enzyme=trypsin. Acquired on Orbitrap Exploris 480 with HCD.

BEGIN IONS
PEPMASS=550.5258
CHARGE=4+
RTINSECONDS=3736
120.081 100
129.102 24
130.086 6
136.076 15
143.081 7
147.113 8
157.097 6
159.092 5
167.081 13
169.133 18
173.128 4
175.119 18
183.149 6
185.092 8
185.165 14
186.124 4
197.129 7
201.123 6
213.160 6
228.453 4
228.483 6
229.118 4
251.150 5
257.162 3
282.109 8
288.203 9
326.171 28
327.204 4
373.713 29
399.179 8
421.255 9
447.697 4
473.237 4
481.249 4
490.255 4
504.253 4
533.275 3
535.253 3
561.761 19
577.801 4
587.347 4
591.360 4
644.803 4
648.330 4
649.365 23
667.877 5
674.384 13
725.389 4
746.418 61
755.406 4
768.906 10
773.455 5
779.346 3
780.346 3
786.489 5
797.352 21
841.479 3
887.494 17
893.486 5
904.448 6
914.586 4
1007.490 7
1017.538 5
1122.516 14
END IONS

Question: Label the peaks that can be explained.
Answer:
ion	m/z
y1 +R	175.119
y3 +FV	421.255
y5 +VE	649.365
y6 +P	746.418
y6^2	373.713
y7 +F	893.486
b4	481.249
b7 +NSD	797.352
b7^2	399.179
b9 +PL	1007.490
b9^2	504.253
b10 +D	1122.516
b10^2	561.761
y2-NH3	257.162
y4-NH3	533.275
b7-H2O	779.346
b12-H2O^2	644.803
internal PS-CO	157.097
internal PS-H2O	167.081
internal PV-CO	169.133
internal PS	185.092
internal PV	197.129
internal LD-CO	201.123
internal LD	229.118
internal DPL	326.171
internal FPVE	473.237
F immonium	120.081
b7-H2O M+1	780.346

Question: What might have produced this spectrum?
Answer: KHNTNSDPLDPSFPVEFVR
Estimated confidence: 99%
Probably mixed in: IVNVSLADLR (2+), giving b2 213.160, y2 288.203, b3 327.204, y5 587.347, y6 674.384, y7 773.455, y8 887.494